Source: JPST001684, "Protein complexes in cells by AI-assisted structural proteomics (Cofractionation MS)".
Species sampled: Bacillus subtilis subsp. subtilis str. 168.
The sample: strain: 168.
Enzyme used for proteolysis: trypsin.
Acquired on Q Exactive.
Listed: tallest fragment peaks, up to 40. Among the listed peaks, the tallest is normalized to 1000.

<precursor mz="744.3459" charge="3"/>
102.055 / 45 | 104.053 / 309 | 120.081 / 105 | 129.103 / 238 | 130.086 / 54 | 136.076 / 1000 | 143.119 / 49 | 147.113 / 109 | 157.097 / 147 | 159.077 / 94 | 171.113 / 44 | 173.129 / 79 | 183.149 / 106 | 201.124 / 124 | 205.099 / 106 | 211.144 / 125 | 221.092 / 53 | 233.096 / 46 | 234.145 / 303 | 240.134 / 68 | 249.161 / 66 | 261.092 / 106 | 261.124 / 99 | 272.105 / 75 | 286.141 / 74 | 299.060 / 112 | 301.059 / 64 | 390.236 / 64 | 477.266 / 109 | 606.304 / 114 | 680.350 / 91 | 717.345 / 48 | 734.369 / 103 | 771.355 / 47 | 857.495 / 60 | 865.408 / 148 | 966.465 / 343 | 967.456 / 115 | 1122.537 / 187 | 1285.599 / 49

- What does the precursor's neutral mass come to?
  M = (m/z − 1.00728) × 3 = 2230.016 Da.

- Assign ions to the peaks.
  147.113 (y1 +K); 234.145 (y2 +S); 390.236 (y4 +GV); 477.266 (y5 +S); 606.304 (y6 +E); 734.369 (y7 +Q); 865.408 (y8 +M); 966.465 (y9 +T); 1122.537 (y11 +GV); 1285.599 (y12 +Y); 159.077 (b2 +GT); 129.103 (y1-H2O); 130.086 (y1-NH3); 717.345 (y7-NH3); 272.105 (b3-H2O); 157.097 (internal GV); 173.129 (internal VT-CO); 201.124 (internal VT); 205.099 (internal TM-CO); 221.092 (internal YG); 233.096 (internal TM); 261.092 (internal ME); 286.141 (internal ADV); 102.055 (imm(E)); 104.053 (imm(M)); 136.076 (imm(Y))

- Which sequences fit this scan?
  GTMEEADVLYGVTMQESGVSK - very high, 99%